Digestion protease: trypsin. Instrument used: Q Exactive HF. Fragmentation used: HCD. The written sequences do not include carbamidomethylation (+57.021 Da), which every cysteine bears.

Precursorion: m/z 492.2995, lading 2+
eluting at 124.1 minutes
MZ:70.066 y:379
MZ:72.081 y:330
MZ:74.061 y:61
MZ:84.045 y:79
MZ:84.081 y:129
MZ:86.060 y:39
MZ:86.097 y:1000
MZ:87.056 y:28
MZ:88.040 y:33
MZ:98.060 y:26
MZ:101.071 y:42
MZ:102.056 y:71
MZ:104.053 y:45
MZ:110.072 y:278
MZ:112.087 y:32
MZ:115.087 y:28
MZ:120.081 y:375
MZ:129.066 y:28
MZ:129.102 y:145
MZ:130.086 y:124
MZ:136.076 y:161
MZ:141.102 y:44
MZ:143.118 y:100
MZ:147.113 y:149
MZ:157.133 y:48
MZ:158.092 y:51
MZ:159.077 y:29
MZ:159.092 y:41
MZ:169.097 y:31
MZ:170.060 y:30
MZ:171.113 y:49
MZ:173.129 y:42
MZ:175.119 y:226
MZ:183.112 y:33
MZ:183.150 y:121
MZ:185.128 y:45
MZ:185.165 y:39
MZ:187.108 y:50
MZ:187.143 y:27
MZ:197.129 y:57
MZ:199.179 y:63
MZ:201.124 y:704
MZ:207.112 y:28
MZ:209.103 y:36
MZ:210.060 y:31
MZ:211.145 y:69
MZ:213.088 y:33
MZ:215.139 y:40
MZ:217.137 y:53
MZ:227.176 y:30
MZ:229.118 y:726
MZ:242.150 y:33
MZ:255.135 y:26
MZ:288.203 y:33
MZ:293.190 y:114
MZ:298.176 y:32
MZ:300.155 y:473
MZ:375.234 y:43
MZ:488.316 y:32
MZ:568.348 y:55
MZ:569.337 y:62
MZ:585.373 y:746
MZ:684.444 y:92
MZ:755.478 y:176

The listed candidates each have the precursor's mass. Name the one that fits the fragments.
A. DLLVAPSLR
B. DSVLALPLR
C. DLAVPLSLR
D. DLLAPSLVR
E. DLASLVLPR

Candidate C.

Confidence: 99%
Marked peaks: 70.066 -> P immonium, 72.081 -> V immonium, 86.097 -> L/I immonium, 88.040 -> a1, 112.087 -> R-NH3 immonium, 143.118 -> internal AV-CO, 157.133 -> internal LA-CO, 158.092 -> y1-NH3, 171.113 -> internal AV, 175.119 -> y1, 183.150 -> internal PL-CO, 185.128 -> internal LA, 197.129 -> internal VP, 201.124 -> a2, 211.145 -> internal PL, 229.118 -> b2, 288.203 -> y2, 293.190 -> y5++, 298.176 -> internal PLS, 300.155 -> b3, 375.234 -> y3, 488.316 -> y4, 568.348 -> y5-NH3, 585.373 -> y5, 684.444 -> y6, 755.478 -> y7